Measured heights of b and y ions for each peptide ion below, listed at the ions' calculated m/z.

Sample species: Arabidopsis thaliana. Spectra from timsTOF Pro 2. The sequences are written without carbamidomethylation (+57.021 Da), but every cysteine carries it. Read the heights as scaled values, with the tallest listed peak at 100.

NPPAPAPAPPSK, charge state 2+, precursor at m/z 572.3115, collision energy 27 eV
309.156 79 b3
428.250 80 y4
596.340 65 y6
667.377 43 y7
764.430 100 y8
835.467 30 y9
932.520 91 y10
1029.573 81 y11

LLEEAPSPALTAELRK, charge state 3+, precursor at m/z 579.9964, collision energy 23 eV
356.218 86 b3
556.298 67 b5
591.846 100 y11^2
616.378 75 y5
627.364 73 y12^2
691.886 81 y13^2
717.425 47 y6
756.407 68 y14^2
812.949 93 y15^2
830.509 48 y7
998.599 41 y9

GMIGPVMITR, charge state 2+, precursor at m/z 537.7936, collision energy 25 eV
302.153 71 b3
520.291 43 y4
619.360 100 y5
716.412 66 y6
773.434 48 y7
886.518 57 y8

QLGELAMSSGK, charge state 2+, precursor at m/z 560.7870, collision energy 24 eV
378.198 21 y4
428.214 81 b4
509.239 50 y5
580.276 79 y6
693.360 100 y7
822.403 62 y8
879.424 78 y9
992.508 42 y10

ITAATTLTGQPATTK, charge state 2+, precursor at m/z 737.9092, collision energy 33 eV
248.160 67 y2
286.176 100 b3
458.261 83 b5
517.298 98 y5
645.357 51 y6
672.393 60 b7
702.378 98 y7
803.426 88 y8
830.462 93 b9
916.510 66 y9
958.520 37 b10
1017.557 76 y10
1118.605 57 y11
1189.642 38 y12
1260.679 70 y13

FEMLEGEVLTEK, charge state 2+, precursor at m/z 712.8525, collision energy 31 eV
377.203 89 y3
490.287 21 y4
775.420 100 y7
904.462 44 y8
1017.546 31 y9
1148.587 91 y10